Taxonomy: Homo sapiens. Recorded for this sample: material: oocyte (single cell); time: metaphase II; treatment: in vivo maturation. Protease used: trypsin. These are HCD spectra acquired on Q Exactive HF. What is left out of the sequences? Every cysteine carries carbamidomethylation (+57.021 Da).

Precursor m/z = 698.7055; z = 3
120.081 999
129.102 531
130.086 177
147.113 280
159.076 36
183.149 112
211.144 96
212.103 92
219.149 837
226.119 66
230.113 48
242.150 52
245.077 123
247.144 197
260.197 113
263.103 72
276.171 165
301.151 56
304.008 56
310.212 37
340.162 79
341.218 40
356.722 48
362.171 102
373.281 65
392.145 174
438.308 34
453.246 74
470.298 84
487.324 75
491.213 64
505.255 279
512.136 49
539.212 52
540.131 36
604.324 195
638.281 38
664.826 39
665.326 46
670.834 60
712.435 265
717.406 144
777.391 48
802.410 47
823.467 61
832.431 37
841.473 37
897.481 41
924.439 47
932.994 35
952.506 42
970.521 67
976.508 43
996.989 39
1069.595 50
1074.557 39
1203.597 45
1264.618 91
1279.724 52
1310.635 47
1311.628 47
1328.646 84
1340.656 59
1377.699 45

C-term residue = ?
Arginine (R).

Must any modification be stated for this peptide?
No, there is none to report.

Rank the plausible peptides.
1. ASAALQLVHEDEILVGLCR, 0.99

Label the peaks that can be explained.
b2 159.076 | b3-H2O 212.103 | b3 230.113 | b4 301.151 | y4 505.255 | y5 604.324 | y11++ 670.834 | y6 717.406 | y14-NH3++ 832.431 | y15++ 897.481 | y16++ 932.994 | y9 1074.557 | y10 1203.597 | b12 1264.618 | y11 1340.656 | b13 1377.699

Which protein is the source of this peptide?
NACHT, LRR and PYD domains-containing protein 11 (NLRP11, P59045), residues 319 to 337.

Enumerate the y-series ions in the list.
y4, y5, y6, y9, y10, y11, y15 and y16.

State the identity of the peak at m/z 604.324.
The signal at m/z 604.324 corresponds to y5, namely the last 5 residues (VGLCR), charge 1+.